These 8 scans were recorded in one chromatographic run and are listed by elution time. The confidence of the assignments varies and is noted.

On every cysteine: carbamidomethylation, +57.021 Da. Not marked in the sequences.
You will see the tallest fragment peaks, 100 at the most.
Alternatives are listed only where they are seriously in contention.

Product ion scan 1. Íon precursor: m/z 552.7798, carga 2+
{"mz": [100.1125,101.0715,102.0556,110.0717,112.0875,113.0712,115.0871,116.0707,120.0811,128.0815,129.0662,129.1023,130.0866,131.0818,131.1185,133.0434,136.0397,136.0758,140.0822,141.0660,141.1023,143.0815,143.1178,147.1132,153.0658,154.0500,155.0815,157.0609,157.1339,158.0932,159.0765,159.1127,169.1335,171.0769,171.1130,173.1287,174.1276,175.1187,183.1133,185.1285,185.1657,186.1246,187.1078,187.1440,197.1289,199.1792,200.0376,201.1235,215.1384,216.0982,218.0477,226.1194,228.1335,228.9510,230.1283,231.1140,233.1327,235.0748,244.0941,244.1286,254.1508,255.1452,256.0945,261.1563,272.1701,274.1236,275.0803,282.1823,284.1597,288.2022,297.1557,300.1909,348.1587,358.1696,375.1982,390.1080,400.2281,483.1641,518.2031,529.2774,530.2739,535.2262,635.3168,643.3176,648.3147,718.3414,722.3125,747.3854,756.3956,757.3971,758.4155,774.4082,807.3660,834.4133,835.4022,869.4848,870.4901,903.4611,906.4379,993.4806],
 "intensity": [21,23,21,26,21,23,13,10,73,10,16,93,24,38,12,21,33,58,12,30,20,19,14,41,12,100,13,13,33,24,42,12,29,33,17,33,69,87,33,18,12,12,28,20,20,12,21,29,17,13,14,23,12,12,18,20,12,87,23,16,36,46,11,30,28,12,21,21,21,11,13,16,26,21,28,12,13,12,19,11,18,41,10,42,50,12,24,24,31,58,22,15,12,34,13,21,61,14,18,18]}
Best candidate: SM[Oxidation]LLNEQPR isolated at M+1 (near certain)
Peak identities: 101.0715 = imm. Q | 102.0556 = imm. E | 112.0875 = imm. R-NH3 | 158.0932 = y1-NH3 | 171.0769 = b2-CH4SO | 175.1187 = y1 | 235.0748 = b2 | 255.1452 = y2-NH3 | 272.1701 = y2 | 284.1597 = b3-CH4SO | 348.1587 = b3 | 400.2281 = y3 | 529.2774 = y4 | 643.3176 = y5 | 756.3956 = y6 | 757.3971 = y6 iso1 | 869.4848 = y7 | 870.4901 = y7 iso1

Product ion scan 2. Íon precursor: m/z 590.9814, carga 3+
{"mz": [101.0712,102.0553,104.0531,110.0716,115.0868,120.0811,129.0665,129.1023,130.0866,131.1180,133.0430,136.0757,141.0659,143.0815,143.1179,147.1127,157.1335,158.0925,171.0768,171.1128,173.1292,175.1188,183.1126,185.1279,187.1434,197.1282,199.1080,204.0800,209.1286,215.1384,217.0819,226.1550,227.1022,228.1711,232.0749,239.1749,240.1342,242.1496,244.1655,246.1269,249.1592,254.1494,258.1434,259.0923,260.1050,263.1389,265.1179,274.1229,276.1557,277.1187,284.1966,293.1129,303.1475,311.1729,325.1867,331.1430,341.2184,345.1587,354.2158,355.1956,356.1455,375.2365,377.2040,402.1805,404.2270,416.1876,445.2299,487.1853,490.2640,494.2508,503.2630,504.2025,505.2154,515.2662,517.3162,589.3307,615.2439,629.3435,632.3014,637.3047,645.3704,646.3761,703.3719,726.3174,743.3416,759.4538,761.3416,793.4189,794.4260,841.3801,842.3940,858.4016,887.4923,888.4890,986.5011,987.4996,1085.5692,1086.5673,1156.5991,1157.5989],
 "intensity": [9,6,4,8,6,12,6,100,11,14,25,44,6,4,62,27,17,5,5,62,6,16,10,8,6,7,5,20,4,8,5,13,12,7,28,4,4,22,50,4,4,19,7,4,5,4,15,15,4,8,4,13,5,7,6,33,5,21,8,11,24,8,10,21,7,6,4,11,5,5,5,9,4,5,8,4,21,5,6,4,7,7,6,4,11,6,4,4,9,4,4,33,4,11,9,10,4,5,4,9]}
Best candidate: VALCAVAVKPEEMQPK isolated at M+1 (near certain)
Peak identities: 101.0712 = imm. Q | 102.0553 = imm. E | 104.0531 = imm. M | 129.1023 = y1-H2O | 130.0866 = y1-NH3 | 133.0430 = imm. C(cam) | 143.1179 = a2 | 147.1127 = y1 | 171.1128 = b2 | 226.1550 = y2-H2O | 242.1496 = AVA internal | 244.1655 = y2 | 284.1966 = b3 | 331.1430 = CAV internal | 341.2184 = AVAV internal | 345.1587 = ALC internal | 354.2158 = y3-H2O | 355.1956 = y3-NH3 | 356.1455 = PEE internal | 402.1805 = CAVA internal | 487.1853 = PEEM internal | 503.2630 = y4 | 515.2662 = b5 | 615.2439 = PEEMQ internal | 632.3014 = y5 | 743.3416 = y6-H2O | 761.3416 = y6 | 841.3801 = y7-NH3 | 858.4016 = y7 | 986.5011 = y8 | 987.4996 = y8 iso1 | 1085.5692 = y9 | 1086.5673 = y9 iso1 | 1156.5991 = y10 | 1157.5989 = y10 iso1

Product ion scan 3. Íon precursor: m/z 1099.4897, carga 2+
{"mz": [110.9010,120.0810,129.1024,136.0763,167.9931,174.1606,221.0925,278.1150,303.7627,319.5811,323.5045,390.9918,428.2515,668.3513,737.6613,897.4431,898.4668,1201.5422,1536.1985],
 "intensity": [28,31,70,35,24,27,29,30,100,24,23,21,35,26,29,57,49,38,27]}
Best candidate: GYGFGGGAGCLSTDTGAHLNRE isolated at M+1 (toss-up)
Peak identities: 120.0810 = imm. F | 136.0763 = imm. Y | 221.0925 = b2 | 278.1150 = b3 | 668.3513 = y5 | 897.4431 = y8

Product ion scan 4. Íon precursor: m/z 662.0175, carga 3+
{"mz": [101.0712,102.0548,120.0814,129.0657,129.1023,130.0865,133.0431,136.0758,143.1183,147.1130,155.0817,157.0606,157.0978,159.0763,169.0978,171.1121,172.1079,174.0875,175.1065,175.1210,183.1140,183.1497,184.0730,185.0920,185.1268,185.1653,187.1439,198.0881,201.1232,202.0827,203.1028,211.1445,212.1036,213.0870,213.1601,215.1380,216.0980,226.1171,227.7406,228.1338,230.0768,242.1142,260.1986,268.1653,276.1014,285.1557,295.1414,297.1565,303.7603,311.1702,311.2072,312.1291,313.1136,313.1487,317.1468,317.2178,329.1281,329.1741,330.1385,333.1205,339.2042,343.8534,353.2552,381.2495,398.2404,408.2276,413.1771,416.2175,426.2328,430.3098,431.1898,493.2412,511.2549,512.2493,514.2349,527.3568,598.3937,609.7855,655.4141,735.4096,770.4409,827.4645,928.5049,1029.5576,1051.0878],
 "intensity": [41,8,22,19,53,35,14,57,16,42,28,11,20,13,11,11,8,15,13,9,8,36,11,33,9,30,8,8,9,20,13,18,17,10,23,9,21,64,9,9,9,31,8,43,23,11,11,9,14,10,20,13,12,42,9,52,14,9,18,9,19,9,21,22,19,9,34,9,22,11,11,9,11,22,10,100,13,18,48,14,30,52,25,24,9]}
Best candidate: NSQTVSPGAITTGN[Deamidated]GAPIGIK (near certain)
Peak identities: 101.0712 = imm. Q | 129.1023 = y1-H2O | 130.0865 = y1-NH3 | 147.1130 = y1 | 174.0875 = a2 | 184.0730 = b2-H2O | 202.0827 = b2 | 226.1171 = PGA internal | 230.0768 = GN[Deamidated]G internal | 242.1142 = SPG internal | 260.1986 = y2 | 268.1653 = PIG internal | 312.1291 = b3-H2O | 313.1136 = b3-NH3 | 313.1487 = SPGA internal | 317.1468 = SQT internal | 317.2178 = y3 | 330.1385 = b3 | 339.2042 = PGAI internal | 381.2495 = PIGI internal | 413.1771 = b4-H2O | 416.2175 = SQTV internal | 431.1898 = b4 | 512.2493 = b5-H2O | 527.3568 = y5 | 598.3937 = y6 | 655.4141 = y7 | 770.4409 = y8 | 827.4645 = y9 | 928.5049 = y10 | 1029.5576 = y11

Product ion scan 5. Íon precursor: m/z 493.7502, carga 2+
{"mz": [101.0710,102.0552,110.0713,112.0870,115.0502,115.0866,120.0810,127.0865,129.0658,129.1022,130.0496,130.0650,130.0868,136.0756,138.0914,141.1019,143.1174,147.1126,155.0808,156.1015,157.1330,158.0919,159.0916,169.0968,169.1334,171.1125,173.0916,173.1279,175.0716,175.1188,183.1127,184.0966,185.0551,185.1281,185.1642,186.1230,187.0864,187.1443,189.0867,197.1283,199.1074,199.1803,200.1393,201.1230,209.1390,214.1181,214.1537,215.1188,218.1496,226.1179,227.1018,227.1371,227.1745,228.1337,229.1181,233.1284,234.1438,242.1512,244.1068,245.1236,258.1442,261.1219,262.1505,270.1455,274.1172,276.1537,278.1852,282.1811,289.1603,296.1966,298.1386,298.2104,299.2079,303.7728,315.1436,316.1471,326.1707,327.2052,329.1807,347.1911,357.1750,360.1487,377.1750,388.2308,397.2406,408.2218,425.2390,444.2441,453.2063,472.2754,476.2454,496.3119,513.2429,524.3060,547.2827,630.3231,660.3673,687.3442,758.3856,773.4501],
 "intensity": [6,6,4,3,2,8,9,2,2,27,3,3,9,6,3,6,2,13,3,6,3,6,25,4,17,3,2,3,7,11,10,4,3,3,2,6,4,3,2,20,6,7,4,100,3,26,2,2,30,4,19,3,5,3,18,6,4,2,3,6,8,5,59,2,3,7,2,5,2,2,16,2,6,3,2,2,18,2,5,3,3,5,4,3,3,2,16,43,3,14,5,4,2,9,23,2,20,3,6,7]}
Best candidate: DLAGWPEAK (near certain)
Peak identities: 102.0552 = imm. E | 129.1022 = y1-H2O | 130.0868 = y1-NH3 | 147.1126 = y1 | 159.0916 = imm. W | 200.1393 = y2-H2O | 201.1230 = a2 | 218.1496 = y2 | 229.1181 = b2 | 242.1512 = LAG internal | 298.1386 = PEA internal | 315.1436 = AGW internal | 329.1807 = y3-H2O | 347.1911 = y3 | 357.1750 = b4 | 444.2441 = y4 | 630.3231 = y5 | 687.3442 = y6 | 758.3856 = y7

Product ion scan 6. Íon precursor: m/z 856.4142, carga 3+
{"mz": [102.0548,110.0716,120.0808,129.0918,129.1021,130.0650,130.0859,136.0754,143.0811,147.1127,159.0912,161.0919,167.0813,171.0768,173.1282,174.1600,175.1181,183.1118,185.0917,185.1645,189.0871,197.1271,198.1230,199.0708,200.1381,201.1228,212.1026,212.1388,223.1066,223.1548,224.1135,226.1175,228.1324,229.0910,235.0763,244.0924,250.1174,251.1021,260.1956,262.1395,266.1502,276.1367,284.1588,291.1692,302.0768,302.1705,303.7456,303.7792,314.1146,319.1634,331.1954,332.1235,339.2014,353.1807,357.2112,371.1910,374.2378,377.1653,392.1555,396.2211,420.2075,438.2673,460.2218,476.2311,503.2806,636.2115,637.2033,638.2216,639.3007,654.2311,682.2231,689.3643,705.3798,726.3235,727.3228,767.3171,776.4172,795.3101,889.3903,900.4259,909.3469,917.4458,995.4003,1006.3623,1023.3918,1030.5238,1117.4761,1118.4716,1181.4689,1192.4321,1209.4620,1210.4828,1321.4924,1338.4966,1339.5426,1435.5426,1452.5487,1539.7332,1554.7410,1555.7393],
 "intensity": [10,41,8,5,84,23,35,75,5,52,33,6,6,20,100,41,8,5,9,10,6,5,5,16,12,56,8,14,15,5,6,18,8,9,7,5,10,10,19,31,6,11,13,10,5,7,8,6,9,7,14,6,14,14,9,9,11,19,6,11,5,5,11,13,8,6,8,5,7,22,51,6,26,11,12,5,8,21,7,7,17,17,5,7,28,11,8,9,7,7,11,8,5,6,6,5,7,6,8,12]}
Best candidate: SLTSYPSM[Oxidation]KPQLVNNYSYVDDK isolated at M+2 (very likely) or SLTSYP[Oxidation]SMKPQLVNNYSYVDDK isolated at M+2 (long shot)
Same sequence; the site is what is uncertain.
Peak identities (first sequence): 129.1021 = y1-H2O | 130.0859 = y1-NH3 | 136.0754 = imm. Y | 147.1127 = y1 | 173.1282 = a2 | 183.1118 = b2-H2O | 189.0871 = y3 2+ | 201.1228 = b2 | 262.1395 = y2 | 284.1588 = b3-H2O | 302.1705 = b3 | 339.2014 = PQL internal | 371.1910 = b4-H2O | 377.1653 = y3 | 392.1555 = NNY internal | 438.2673 = PQLV internal | 460.2218 = PSM[Oxidation]K internal | 476.2311 = y4 | 639.3007 = y5 | 726.3235 = y6 | 727.3228 = y6 iso1 | 889.3903 = y7 | 1117.4761 = y9 | 1118.4716 = y9 iso1 | 1554.7410 = y13 | 1555.7393 = y13 iso1

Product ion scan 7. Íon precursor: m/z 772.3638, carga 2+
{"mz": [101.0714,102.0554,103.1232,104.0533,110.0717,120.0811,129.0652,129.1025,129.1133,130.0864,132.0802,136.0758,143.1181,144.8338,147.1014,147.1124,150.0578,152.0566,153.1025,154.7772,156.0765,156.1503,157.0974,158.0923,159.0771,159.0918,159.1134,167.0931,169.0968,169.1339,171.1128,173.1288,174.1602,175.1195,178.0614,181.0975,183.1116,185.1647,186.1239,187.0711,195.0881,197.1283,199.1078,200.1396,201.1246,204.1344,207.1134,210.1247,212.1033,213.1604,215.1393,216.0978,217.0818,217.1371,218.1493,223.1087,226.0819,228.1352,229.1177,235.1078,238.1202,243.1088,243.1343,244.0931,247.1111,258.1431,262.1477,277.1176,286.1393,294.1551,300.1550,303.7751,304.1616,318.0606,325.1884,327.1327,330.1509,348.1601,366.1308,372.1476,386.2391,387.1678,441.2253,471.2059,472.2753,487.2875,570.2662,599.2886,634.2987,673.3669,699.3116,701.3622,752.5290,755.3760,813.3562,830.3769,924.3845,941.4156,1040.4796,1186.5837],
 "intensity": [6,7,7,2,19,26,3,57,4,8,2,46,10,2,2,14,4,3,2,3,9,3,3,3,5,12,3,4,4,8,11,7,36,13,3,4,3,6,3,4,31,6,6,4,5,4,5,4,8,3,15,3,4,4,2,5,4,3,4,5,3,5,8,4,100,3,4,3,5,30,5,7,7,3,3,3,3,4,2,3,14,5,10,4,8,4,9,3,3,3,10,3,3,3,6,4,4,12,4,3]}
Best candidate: GHVFEENQVVGTPM (near certain)
Peak identities: 101.0714 = imm. Q | 102.0554 = imm. E | 104.0533 = imm. M | 110.0717 = imm. H | 120.0811 = imm. F | 150.0578 = y1 | 167.0931 = a2 | 195.0881 = b2 | 247.1111 = y2 | 258.1431 = VGT internal | 294.1551 = b3 | 330.1509 = y3-H2O | 348.1601 = y3 | 387.1678 = y4-H2O | 441.2253 = b4 | 471.2059 = b8 2+ | 570.2662 = b5 | 699.3116 = b6 | 813.3562 = b7 | 924.3845 = b8-NH3 | 941.4156 = b8 | 1040.4796 = b9

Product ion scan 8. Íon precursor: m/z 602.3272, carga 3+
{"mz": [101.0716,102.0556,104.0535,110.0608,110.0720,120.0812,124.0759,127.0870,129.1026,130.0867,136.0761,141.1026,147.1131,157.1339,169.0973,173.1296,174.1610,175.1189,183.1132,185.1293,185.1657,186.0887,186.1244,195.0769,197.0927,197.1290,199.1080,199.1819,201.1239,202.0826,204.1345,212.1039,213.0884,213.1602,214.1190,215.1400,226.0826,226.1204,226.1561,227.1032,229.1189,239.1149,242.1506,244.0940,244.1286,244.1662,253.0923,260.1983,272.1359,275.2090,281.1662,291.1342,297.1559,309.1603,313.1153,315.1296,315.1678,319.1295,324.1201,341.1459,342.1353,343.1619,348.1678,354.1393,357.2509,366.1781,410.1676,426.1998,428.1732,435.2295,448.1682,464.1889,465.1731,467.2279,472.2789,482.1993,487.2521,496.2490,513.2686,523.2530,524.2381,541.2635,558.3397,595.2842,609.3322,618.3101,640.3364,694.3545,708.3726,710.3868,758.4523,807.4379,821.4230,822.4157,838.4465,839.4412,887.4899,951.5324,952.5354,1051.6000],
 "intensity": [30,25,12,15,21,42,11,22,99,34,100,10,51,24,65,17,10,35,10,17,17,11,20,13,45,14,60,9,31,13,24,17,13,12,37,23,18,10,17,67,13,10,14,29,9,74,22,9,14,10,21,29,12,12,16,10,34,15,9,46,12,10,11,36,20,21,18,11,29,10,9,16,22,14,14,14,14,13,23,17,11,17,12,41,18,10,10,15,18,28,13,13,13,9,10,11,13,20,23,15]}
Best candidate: VNPENSLVLQTHDLPK isolated at M+1 (near certain)
Peak identities: 101.0716 = imm. Q | 102.0556 = imm. E | 110.0720 = imm. H | 129.1026 = y1-H2O | 130.0867 = y1-NH3 | 147.1131 = y1 | 186.1244 = a2 | 197.0927 = b2-NH3 | 214.1190 = b2 | 226.1561 = y2-H2O | 244.1662 = y2 | 357.2509 = y3 | 472.2789 = y4 | 609.3322 = y5 | 710.3868 = y6 | 821.4230 = y7-NH3 | 838.4465 = y7 | 951.5324 = y8 | 952.5354 = y8 iso1

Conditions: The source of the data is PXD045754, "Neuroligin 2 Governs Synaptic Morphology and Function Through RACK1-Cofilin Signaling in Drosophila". Origin (species): Drosophila melanogaster. The study asks how Drosophila Neuroligin 2 (DNlg2) controls F-actin assembly at the neuromuscular junction. Mass spectrometry was used to find DNlg2-interacting proteins. One experiment used GFP-Trap pull-down of EGFP-tagged DNlg2 against a GFP-only control. The other used GST pull-downs of the extracellular and intracellular DNlg2 fragments incubated with adult fly head lysate. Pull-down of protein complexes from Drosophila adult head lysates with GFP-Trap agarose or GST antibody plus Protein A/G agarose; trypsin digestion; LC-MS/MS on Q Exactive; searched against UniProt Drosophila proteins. Sample details: extract: affinity pull-down. The peptides result from digestion with trypsin. Instrument used: Q Exactive. Fragmentation used: HCD.